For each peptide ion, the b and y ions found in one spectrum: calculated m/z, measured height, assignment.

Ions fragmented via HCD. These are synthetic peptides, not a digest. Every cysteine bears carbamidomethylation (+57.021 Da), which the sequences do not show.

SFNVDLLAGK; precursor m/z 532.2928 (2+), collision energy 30
picco 147.113: 40 (y1)
picco 204.134: 130 (y2)
picco 235.108: 320 (b2)
picco 275.171: 230 (y3)
picco 349.151: 150 (b3)
picco 388.255: 130 (y4)
picco 415.243: 10 (y8++)
picco 448.219: 20 (b4)
picco 488.777: 30 (y9++)
picco 501.340: 140 (y5)
picco 616.366: 480 (y6)
picco 715.435: 370 (y7)
picco 789.414: 10 (b7)
picco 829.478: 1000 (y8)

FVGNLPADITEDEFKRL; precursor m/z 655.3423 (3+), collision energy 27
picco 247.144: 200 (b2)
picco 288.203: 30 (y2)
picco 304.166: 30 (b3)
picco 416.298: 10 (y3)
picco 418.208: 40 (b4)
picco 519.267: 20 (y8++)
picco 531.293: 60 (b5)
picco 563.366: 20 (y4)
picco 575.809: 20 (y9++)
picco 633.322: 40 (y10++)
picco 668.841: 40 (y11++)
picco 692.409: 30 (y5)
picco 717.367: 1000 (y12++)
picco 773.909: 140 (y13++)
picco 807.436: 40 (y6)
picco 830.931: 40 (y14++)
picco 859.441: 650 (y15++)
picco 908.976: 50 (y16++)
picco 936.479: 40 (y7)
picco 1037.526: 100 (y8)
picco 1150.610: 30 (y9)
picco 1265.637: 30 (y10)
picco 1336.674: 20 (y11)
picco 1433.727: 80 (y12)

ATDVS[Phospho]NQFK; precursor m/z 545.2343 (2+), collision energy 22
picco 147.113: 460 (y1)
picco 173.092: 770 (b2)
picco 288.119: 290 (b3)
picco 294.181: 190 (y2)
picco 387.187: 170 (b4)
picco 459.192: 380 (y7++)
picco 509.716: 290 (y8++)
picco 703.281: 520 (y5)
picco 917.376: 1000 (y7)

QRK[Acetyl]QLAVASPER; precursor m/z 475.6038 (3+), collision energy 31
picco 175.119: 200 (y1)
picco 201.111: 70 (y3++)
picco 228.140: 50 (b3++)
picco 244.627: 20 (y4++)
picco 285.167: 10 (b2)
picco 292.169: 240 (b4++)
picco 304.162: 10 (y2)
picco 348.711: 190 (b5++)
picco 384.230: 140 (b6++)
picco 401.214: 200 (y3)
picco 433.764: 20 (b7++)
picco 455.272: 110 (b3)
picco 488.246: 400 (y4)
picco 559.283: 1000 (y5)
picco 583.331: 340 (b4)
picco 648.873: 20 (y11++)
picco 658.352: 770 (y6)
picco 696.415: 130 (b5)
picco 729.389: 380 (y7)
picco 767.452: 320 (b6)
picco 842.473: 40 (y8)
picco 866.521: 40 (b7)
picco 937.558: 10 (b8)

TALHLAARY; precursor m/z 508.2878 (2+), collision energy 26
picco 173.092: 240 (b2)
picco 182.081: 40 (y1)
picco 286.176: 70 (b3)
picco 338.182: 30 (y2)
picco 365.703: 1000 (y6++)
picco 409.219: 90 (y3)
picco 417.751: 180 (b8++)
picco 422.245: 720 (y7++)
picco 423.235: 320 (b4)
picco 457.764: 160 (y8++)
picco 480.257: 520 (y4)
picco 536.319: 220 (b5)
picco 593.341: 800 (y5)
picco 607.356: 70 (b6)
picco 678.393: 20 (b7)
picco 730.399: 560 (y6)
picco 843.484: 180 (y7)
picco 914.521: 10 (y8)

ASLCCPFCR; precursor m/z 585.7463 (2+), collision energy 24
picco 159.076: 100 (b2)
picco 175.119: 120 (y1)
picco 272.160: 50 (b3)
picco 335.150: 80 (y2)
picco 370.154: 50 (y5++)
picco 432.191: 140 (b4)
picco 450.170: 650 (y6++)
picco 482.218: 60 (y3)
picco 506.712: 770 (y7++)
picco 550.228: 140 (y8++)
picco 579.271: 1000 (y4)
picco 592.222: 80 (b5)
picco 739.301: 930 (y5)
picco 836.343: 40 (b7)
picco 899.332: 910 (y6)
picco 996.374: 30 (b8)
picco 1012.416: 200 (y7)

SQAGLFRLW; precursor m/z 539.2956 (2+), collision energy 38
picco 205.097: 50 (y1)
picco 216.098: 550 (b2)
picco 318.181: 50 (y2)
picco 344.156: 20 (b4)
picco 474.282: 130 (y3)
picco 621.351: 300 (y4)
picco 734.435: 100 (y5)
picco 760.410: 30 (b7)
picco 791.456: 540 (y6)
picco 862.493: 1000 (y7)

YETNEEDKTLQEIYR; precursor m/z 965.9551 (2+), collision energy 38
picco 175.119: 450 (y1)
picco 293.113: 800 (b2)
picco 338.182: 350 (y2)
picco 394.161: 150 (b3)
picco 451.266: 430 (y3)
picco 508.204: 30 (b4)
picco 525.801: 50 (y8++)
picco 580.309: 380 (y4)
picco 583.314: 40 (y9++)
picco 637.246: 60 (b5)
picco 647.836: 20 (y10++)
picco 708.367: 480 (y5)
picco 712.357: 30 (y11++)
picco 766.289: 10 (b6)
picco 769.378: 60 (y12++)
picco 819.902: 100 (y13++)
picco 821.452: 710 (y6)
picco 884.423: 40 (y14++)
picco 922.499: 1000 (y7)
picco 1050.594: 680 (y8)
picco 1110.459: 20 (b9)
picco 1165.621: 510 (y9)
picco 1223.543: 10 (b10)
picco 1294.664: 370 (y10)
picco 1423.706: 180 (y11)
picco 1537.749: 110 (y12)
picco 1638.797: 110 (y13)

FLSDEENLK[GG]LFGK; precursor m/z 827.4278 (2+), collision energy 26
picco 147.113: 160 (y1)
picco 204.134: 450 (y2)
picco 261.160: 500 (b2)
picco 348.192: 120 (b3)
picco 351.203: 450 (y3)
picco 463.219: 140 (b4)
picco 464.287: 430 (y4)
picco 653.836: 150 (y10++)
picco 697.352: 1000 (y11++)
picco 706.425: 320 (y5)
picco 753.894: 270 (y12++)
picco 819.509: 120 (y6)
picco 933.552: 360 (y7)
picco 948.431: 180 (b8)
picco 1062.594: 330 (y8)
picco 1190.569: 200 (b9)
picco 1191.637: 200 (y9)
picco 1303.653: 190 (b10)
picco 1306.664: 340 (y10)
picco 1393.696: 970 (y11)
picco 1450.721: 140 (b11)

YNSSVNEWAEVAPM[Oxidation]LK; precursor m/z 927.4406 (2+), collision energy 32
picco 147.113: 30 (y1)
picco 260.197: 40 (y2)
picco 278.114: 350 (b2)
picco 365.146: 100 (b3)
picco 407.232: 40 (y3)
picco 452.178: 40 (b4)
picco 504.285: 1000 (y4)
picco 551.246: 30 (b5)
picco 575.322: 450 (y5)
picco 665.289: 10 (b6)
picco 674.391: 170 (y6)
picco 794.332: 50 (b7)
picco 803.433: 200 (y7)
picco 874.470: 360 (y8)
picco 980.411: 10 (b8)
picco 1051.448: 10 (b9)
picco 1060.550: 290 (y9)
picco 1189.592: 120 (y10)
picco 1303.635: 230 (y11)
picco 1402.703: 60 (y12)
picco 1489.736: 40 (y13)
picco 1576.768: 40 (y14)

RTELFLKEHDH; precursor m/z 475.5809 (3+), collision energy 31
picco 156.077: 1000 (y1)
picco 271.104: 130 (y2)
picco 333.154: 100 (y5++)
picco 387.199: 140 (b3)
picco 389.696: 40 (y6++)
picco 408.163: 80 (y3)
picco 463.230: 30 (y7++)
picco 500.283: 330 (b4)
picco 509.290: 70 (b8++)
picco 537.205: 140 (y4)
picco 577.819: 90 (b9++)
picco 635.333: 270 (b10++)
picco 647.351: 330 (b5)
picco 665.300: 220 (y5)
picco 760.435: 160 (b6)
picco 778.384: 90 (y6)
picco 888.530: 50 (b7)
picco 1017.573: 30 (b8)